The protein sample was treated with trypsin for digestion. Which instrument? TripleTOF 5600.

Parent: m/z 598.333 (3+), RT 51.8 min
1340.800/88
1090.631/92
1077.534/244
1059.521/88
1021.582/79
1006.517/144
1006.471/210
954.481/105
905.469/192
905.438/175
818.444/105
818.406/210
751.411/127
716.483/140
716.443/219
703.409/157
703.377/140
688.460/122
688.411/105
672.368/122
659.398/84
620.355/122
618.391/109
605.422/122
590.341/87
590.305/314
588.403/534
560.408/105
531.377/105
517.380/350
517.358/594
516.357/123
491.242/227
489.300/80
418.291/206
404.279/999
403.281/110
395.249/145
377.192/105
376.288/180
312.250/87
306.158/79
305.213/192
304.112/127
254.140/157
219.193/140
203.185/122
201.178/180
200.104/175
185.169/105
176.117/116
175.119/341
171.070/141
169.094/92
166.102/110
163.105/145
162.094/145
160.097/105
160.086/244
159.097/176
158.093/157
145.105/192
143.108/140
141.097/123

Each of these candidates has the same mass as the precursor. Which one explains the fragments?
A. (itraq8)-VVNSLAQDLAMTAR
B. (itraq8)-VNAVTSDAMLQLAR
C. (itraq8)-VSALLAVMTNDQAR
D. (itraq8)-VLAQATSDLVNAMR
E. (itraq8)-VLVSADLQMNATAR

(itraq8)-VLAQATSDLVNAMR, option D. How many b and y ions match? 3 for A, 2 for B, 2 for C, 12 for D and 3 for E.

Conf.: confident, 99%
Ion assignments: 158.093 -> y1-NH3; 175.119 -> y1; 200.104 -> int. AQ; 304.112 -> int. TSD; 305.213 -> whole tag; 306.158 -> y2; 376.288 -> a1; 377.192 -> y3; 404.279 -> b1; 491.242 -> y4; 517.358 -> b2; 560.408 -> a3; 588.403 -> b3; 590.305 -> y5; 688.460 -> a4; 703.377 -> y6; 716.443 -> b4; 818.406 -> y7; 905.438 -> y8; 1006.517 -> y9; 1059.521 -> y10-H2O; 1077.534 -> y10